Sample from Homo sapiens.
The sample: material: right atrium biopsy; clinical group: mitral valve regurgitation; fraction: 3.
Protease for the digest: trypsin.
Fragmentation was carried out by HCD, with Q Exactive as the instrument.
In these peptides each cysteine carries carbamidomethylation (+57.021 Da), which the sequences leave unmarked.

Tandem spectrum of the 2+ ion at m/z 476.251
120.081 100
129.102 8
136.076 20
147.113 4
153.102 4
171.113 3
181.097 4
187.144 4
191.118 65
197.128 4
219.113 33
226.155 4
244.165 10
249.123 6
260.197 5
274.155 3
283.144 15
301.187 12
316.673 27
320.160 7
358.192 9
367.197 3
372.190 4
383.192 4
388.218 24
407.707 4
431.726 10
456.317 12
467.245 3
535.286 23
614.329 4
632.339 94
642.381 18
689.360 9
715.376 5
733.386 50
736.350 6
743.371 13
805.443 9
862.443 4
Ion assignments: 120.081 = Imm-F | 129.102 = y1-H2O | 147.113 = y1 | 191.118 = a2 | 219.113 = b2 | 226.155 = y2-H2O | 244.165 = y2 | 249.123 = FT internal | 301.187 = y3 | 316.673 = y6 2+ | 320.160 = b3 | 358.192 = y7-H2O 2+ | 367.197 = y7 2+ | 388.218 = y4 | 431.726 = y8-H2O 2+ | 467.245 = precursor-H2O 2+ | 535.286 = y5 | 614.329 = y6-H2O | 632.339 = y6 | 715.376 = y7-H2O | 733.386 = y7 | 862.443 = y8-H2O
Best hit: AFTPFSGPK (very high, 99%)
Modified residues: none; Chemical formula: C46H66N10O12; Bonds covered: 7 of 8; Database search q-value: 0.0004; Neutral mass: 950.487 Da